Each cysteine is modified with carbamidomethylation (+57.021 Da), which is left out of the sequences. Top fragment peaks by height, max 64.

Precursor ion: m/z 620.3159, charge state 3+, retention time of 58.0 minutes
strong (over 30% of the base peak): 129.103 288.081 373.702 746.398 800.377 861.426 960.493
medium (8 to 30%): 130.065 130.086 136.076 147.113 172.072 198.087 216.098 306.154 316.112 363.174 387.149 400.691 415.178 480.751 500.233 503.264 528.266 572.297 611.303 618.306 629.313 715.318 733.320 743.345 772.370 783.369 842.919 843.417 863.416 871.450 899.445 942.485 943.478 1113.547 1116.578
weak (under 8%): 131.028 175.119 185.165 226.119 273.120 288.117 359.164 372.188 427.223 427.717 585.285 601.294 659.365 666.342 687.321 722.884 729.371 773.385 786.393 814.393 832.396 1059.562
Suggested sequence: unassigned
Precursor neutral mass: 1857.926 Da

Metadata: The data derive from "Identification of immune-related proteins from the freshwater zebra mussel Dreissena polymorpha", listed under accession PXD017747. Taxonomy: Dreissena polymorpha. Protease: trypsin. The experiment used Q Exactive HF as its mass spectrometer.